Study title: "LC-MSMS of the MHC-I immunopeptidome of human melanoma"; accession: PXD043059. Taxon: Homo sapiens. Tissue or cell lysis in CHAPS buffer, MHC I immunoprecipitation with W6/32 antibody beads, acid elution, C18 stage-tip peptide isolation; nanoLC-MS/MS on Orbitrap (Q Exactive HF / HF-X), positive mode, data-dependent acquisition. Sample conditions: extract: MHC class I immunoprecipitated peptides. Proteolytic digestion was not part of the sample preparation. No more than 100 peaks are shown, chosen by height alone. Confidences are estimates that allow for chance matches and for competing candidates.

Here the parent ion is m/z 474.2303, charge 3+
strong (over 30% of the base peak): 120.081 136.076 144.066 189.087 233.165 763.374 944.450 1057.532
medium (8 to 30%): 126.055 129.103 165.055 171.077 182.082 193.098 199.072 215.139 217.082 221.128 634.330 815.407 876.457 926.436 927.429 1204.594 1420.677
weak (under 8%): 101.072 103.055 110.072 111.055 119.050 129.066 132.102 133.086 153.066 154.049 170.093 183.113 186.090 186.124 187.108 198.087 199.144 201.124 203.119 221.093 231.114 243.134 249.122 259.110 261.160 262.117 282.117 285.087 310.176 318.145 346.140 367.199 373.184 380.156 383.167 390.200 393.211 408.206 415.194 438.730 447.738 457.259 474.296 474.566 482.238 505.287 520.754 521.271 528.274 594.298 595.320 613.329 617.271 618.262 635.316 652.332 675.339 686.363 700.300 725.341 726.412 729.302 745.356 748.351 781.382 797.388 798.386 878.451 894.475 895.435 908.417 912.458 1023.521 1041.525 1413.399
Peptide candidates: {"DTFIEERYGKY": "almost certain"}
Modifications: none
Formula: C65H93N15O21
Precursor mass error: +1.4 ppm
Explained intensity: 66%
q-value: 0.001
Protein: CTTNBP2 N-terminal-like protein (CTTNBP2NL, Q9P2B4)
Species: Homo sapiens
Observed mass: 1419.669 Da
Residues whose order the peaks leave open: D1-T2, R7-Y8
Identified fragments: 120.081 = Imm-F, 136.076 = Imm-Y, 182.082 = y1, 186.124 = int GK, 189.087 = a2, 193.098 = int YG-CO, 199.072 = b2-H2O, 215.139 = int IE-CO, 217.082 = b2, 221.093 = int YG, 221.128 = int TF-CO, 231.114 = int TF-H2O, 233.165 = int FI-CO, 243.134 = int IE, 249.122 = int TF, 261.160 = int FI, 310.176 = y2, 346.140 = b3-H2O, 367.199 = y3, 390.200 = int FIE, 408.206 = y6^2+, 415.194 = int EER, 505.287 = int RYGK, 520.754 = y8-NH3^2+, 686.363 = y5, 797.388 = y6-H2O, 798.386 = y6-H2O isotope, 815.407 = y6, 926.436 = y7-H2O, 944.450 = y7, 1057.532 = y8, 1204.594 = y9, 1420.677 = precursor